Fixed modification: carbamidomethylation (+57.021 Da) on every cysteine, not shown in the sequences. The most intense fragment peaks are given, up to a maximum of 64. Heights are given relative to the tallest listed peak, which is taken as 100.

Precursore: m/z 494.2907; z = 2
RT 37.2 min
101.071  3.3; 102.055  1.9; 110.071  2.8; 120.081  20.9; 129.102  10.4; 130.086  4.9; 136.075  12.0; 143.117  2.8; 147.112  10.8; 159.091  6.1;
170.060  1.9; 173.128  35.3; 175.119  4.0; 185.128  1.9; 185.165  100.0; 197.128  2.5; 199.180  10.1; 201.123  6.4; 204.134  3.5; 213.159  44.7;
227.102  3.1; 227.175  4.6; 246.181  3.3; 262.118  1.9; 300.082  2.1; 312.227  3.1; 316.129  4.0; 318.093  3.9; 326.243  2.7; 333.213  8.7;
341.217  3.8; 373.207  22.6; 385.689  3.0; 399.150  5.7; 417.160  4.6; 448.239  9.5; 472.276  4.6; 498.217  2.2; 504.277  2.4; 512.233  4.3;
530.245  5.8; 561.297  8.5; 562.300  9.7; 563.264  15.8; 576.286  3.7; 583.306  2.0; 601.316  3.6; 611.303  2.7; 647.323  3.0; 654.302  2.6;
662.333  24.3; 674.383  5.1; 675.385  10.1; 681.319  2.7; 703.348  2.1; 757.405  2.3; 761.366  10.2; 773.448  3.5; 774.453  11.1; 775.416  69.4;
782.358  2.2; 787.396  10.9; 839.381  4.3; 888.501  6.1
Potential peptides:
- VILVDDSVK	very strong
Chemical formula: C44H78N10O15 | Theoretical neutral mass: 986.5648 Da | Error: +2.1 ppm | Order taken from the database: none
Peak identities:
101.071  3.3 (?); 102.055  1.9 (?); 110.071  2.8 (?); 120.081  20.9 (?); 129.102  10.4 (y1-H2O+); 130.086  4.9 (y1-NH3+); 136.075  12.0 (?); 143.117  2.8 (?); 147.112  10.8 (y1+); 159.091  6.1 (?);
170.060  1.9 (?); 173.128  35.3 (?); 175.119  4.0 (?); 185.128  1.9 (?); 185.165  100.0 (a2+); 197.128  2.5 (?); 199.180  10.1 (IL-CO internal); 201.123  6.4 (?); 204.134  3.5 (?); 213.159  44.7 (b2+);
227.102  3.1 (?); 227.175  4.6 (IL internal); 246.181  3.3 (y2+); 262.118  1.9 (?); 300.082  2.1 (DDS-H2O internal); 312.227  3.1 (?); 316.129  4.0 (?); 318.093  3.9 (DDS internal); 326.243  2.7 (b3+); 333.213  8.7 (y3+);
341.217  3.8 (?); 373.207  22.6 (?); 385.689  3.0 (?); 399.150  5.7 (?); 417.160  4.6 (VDDS internal); 448.239  9.5 (y4+); 472.276  4.6 (?); 498.217  2.2 (?); 504.277  2.4 (?); 512.233  4.3 (?);
530.245  5.8 (?); 561.297  8.5 (?); 562.300  9.7 (?); 563.264  15.8 (y5+); 576.286  3.7 (?); 583.306  2.0 (?); 601.316  3.6 (?); 611.303  2.7 (?); 647.323  3.0 (?); 654.302  2.6 (?);
662.333  24.3 (y6+); 674.383  5.1 (?); 675.385  10.1 (?); 681.319  2.7 (?); 703.348  2.1 (?); 757.405  2.3 (y7-H2O+); 761.366  10.2 (?); 773.448  3.5 (?); 774.453  11.1 (?); 775.416  69.4 (y7+);
782.358  2.2 (?); 787.396  10.9 (?); 839.381  4.3 (?); 888.501  6.1 (y8+)
Another precursor seems to contribute: LVVLGSGGVGK, 2+, precursor 493.31. Ions: y2+ (204.134) | b3+ (312.227) | y6+ (504.277) | y7+ (561.297) | y8+ (674.383) | y9+ (773.448)

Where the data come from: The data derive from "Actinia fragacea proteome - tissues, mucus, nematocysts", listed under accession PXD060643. This one is from Actinia fragacea. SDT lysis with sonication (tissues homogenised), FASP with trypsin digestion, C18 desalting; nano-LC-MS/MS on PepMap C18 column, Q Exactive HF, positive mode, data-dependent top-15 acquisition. Sample details: material: nematocysts; extract: SDT buffer protein extract, trypsin digest. Digested with trypsin. MS/MS acquired on Q Exactive HF.